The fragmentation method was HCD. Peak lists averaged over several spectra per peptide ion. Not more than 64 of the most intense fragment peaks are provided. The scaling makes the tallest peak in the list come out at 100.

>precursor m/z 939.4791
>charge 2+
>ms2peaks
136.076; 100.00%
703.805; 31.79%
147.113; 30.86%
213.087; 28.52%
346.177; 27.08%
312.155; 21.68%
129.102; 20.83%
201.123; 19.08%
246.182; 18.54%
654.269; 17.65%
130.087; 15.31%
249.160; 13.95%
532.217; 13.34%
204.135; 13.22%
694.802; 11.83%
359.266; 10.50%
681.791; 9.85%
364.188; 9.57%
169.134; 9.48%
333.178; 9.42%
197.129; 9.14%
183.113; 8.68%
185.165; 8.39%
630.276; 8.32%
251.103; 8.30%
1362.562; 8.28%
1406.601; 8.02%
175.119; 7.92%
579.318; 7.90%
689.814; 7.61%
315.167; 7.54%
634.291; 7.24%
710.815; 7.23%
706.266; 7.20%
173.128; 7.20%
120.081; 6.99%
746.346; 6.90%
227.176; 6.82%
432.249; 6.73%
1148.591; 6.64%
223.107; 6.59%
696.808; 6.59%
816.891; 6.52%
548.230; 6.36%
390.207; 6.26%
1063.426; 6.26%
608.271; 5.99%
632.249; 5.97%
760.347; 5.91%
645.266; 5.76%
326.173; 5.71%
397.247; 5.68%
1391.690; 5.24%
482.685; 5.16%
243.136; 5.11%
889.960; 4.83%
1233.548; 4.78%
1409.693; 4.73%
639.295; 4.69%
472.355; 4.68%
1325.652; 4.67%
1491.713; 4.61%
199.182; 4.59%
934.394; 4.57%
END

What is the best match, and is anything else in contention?
VPDIGADEVEITEILVK + a potassium ion in place of a proton (+37.956 Da) (site open)
Confidence: 99%

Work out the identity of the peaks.
m/z 147.113: y1
m/z 312.155: b3
m/z 129.102: y1-H2O
m/z 246.182: y2
m/z 130.087: y1-NH3
m/z 359.266: y3
m/z 169.134: a2
m/z 197.129: b2
m/z 1406.601: b13
m/z 706.266: b7
m/z 1063.426: b10
m/z 326.173: int(PDI)
m/z 889.960: y16^2
m/z 472.355: y4
m/z 1325.652: y11
m/z 934.394: b9

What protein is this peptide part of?
Dihydrolipoyllysine-residue acetyltransferase component of pyruvate dehydrogenase complex (aceF, P06959), residues 7 to 23.